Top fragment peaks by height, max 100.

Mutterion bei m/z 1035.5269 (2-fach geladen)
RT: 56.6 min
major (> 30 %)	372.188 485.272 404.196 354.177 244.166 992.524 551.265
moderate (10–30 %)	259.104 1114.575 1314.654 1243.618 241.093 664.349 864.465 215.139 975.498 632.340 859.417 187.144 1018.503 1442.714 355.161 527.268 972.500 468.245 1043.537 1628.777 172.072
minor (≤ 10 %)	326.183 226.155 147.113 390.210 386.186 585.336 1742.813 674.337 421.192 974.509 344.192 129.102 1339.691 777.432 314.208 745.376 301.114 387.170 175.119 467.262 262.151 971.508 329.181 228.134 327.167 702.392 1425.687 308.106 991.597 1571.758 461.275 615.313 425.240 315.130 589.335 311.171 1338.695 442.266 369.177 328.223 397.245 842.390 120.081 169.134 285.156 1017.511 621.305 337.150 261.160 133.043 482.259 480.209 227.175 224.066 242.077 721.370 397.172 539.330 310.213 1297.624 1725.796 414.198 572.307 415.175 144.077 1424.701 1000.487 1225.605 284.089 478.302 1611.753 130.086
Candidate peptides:
  TLLNGEQAEAAINAFHQSR - 99%
Modified residues: none; Molecular formula: C88H140N28O30; Monoisotopic mass: 2069.0290 Da; Explained intensity: 25%; Bonds covered: 17 of 18; Order taken from the database: T1-L2
Fragment ions: imm F 120.081 | y1 175.119 | a2 187.144 | b2 215.139 | y2 262.151 | int LNG 285.156 | int NGE 301.114 | b3-H2O 310.213 | int GEQ 315.130 | b3 328.223 | y3 390.210 | int LNGE 414.198 | b4-NH3 425.240 | b4 442.266 | b5-NH3 482.259 | y4 527.268 | y5 674.337 | y6 745.376 | y7-NH3 842.390 | y7 859.417 | y8 972.500 | y9 1043.537 | y10 1114.575 | y11-H2O 1225.605 | y11 1243.618 | y12-NH3 1297.624 | y12 1314.654 | y13-H2O 1424.701 | y13-NH3 1425.687 | y13 1442.714 | y14 1571.758 | y15-NH3 1611.753 | y15 1628.777 | y16-NH3 1725.796 | y16 1742.813

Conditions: Species of origin: Homo sapiens. Sample details: clinical group: histologically normal; time: adult; material: CD4+ T cells; extract: basic reversed-phase peptide fractionation; method: basic reversed-phase fractionation, LTQ Orbitrap Elite; fraction: 21. How were the ions fragmented? By HCD.